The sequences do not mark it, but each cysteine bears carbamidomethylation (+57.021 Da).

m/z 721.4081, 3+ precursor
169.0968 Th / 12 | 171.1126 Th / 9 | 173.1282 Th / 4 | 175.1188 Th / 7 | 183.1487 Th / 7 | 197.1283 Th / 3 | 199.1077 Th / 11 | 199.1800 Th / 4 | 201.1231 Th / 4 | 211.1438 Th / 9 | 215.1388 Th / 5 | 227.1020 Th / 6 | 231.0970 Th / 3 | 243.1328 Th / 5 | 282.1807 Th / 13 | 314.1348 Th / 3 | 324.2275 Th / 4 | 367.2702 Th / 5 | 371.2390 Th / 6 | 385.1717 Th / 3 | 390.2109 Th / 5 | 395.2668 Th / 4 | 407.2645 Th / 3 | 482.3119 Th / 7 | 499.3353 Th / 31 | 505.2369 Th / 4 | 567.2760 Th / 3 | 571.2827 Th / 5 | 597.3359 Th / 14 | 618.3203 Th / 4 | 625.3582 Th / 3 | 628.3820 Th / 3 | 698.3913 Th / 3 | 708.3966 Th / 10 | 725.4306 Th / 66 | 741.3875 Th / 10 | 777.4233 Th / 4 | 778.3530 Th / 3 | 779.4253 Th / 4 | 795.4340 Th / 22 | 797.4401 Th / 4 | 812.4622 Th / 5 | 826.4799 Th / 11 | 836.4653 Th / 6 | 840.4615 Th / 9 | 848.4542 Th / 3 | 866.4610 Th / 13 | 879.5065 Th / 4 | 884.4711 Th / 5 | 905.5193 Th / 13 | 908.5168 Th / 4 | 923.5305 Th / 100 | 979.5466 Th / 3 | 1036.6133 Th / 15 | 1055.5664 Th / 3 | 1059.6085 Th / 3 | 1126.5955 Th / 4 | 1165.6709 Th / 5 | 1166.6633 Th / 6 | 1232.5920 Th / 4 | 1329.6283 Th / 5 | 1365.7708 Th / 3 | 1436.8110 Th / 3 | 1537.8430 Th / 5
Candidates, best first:
* APLITETASLELPTPEPVRK [0.98]
Molecular formula: C97H164N24O31 | Calculated monoisotopic mass: 2161.1994 Da | Precursor mass error: +1.4 ppm | Backbone bonds with an ion: 13 of 19 | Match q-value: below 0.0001 | Observed mass: 2161.202 Da | Order not shown by the fragments: A1-P2, T5-E6, L10-E11, P17-K20
Fragment assignments: 923.5305 [y_8], 725.4306 [y_6], 499.3353 [y_4], 1036.6133 [y_9], 866.4610 [b_9-H2O], 905.5193 [y_8-H2O], 282.1807 [b_3], 169.0968 [b_2], 199.1077 [internal PT], 826.4799 [y_7], 708.3966 [b_7-H2O], 171.1126 [internal PT-CO], 211.1438 [internal PL], 183.1487 [internal PL-CO], 482.3119 [y_4-NH3], 227.1020 [internal PE], 1537.8430 [y_14], 884.4711 [b_9], 215.1388 [internal IT], 243.1328 [internal LE], 367.2702 [a_4], 1126.5955 [b_11], 201.1231 [internal SL], 324.2275 [internal PLI], 797.4401 [b_8], 395.2668 [b_4], 779.4253 [b_8-H2O], 173.1282 [internal SL-CO], 1365.7708 [y_12], 197.1283 [internal PV], 1436.8110 [y_13], 231.0970 [internal TE], 625.3582 [b_6], 628.3820 [y_5], 979.5466 [b_10-H2O]

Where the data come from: The sample was prepared from Schistosoma mansoni. Sample details: material: male posterior third (back end); time: adult, 45 days after mouse infection; sex: male. The proteins underwent trypsin digestion.